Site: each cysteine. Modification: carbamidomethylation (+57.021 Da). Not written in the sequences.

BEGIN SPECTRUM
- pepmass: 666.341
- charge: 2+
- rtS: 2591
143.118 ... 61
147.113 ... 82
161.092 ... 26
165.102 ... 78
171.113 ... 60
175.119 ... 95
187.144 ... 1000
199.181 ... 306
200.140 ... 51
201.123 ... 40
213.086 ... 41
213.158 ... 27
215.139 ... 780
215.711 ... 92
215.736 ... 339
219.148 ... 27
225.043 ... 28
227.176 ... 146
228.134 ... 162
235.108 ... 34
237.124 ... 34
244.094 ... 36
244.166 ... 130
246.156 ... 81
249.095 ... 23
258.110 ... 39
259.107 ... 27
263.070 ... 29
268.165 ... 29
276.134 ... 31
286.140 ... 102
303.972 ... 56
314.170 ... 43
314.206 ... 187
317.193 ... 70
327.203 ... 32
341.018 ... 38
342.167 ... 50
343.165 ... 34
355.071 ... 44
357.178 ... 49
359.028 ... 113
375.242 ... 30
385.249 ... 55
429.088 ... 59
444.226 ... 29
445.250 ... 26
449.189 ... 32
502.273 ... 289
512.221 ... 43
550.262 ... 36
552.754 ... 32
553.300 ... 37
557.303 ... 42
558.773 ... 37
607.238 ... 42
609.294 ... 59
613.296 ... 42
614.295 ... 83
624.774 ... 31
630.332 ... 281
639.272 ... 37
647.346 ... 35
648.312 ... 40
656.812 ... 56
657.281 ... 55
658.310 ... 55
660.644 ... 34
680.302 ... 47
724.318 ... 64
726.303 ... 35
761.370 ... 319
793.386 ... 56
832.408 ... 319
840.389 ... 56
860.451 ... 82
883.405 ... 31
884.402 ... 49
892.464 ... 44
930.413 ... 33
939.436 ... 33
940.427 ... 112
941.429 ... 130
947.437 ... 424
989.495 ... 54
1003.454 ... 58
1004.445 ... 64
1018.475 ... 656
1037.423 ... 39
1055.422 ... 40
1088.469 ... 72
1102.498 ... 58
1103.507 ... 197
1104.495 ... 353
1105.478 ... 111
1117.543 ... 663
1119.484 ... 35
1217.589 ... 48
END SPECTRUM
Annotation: [(175.12, "y1"), (246.16, "y2"), (317.19, "y3"), (445.25, "y4"), (502.27, "y5"), (630.33, "y6"), (761.37, "y7"), (832.41, "y8"), (947.44, "y9"), (1018.48, "y10"), (1117.54, "y11"), (215.14, "b2"), (314.21, "b3"), (385.25, "b4"), (930.41, "y9-17"), (553.30, "b6-18"), (187.14, "a2"), (143.12, "int. VA-28"), (171.11, "int. VA"), (213.16, "int. IV"), (258.11, "int. ADA"), (286.14, "int. VAD"), (357.18, "int. VADA")]
Leading candidate: TIVADAMQGQAAR - 99%
Modified residues: none | Calculated monoisotopic mass: 1330.6663 Da | Explained intensity: 53% | Species: Bos taurus | Order not shown by the fragments: T1-I2

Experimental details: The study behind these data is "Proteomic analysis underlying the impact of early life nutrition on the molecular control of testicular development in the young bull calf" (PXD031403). Sample: Bos taurus. Conditions of this sample: material: testes parenchyma. Protein digestion was performed with trypsin. Fragment spectra were generated by HCD and measured on Q Exactive.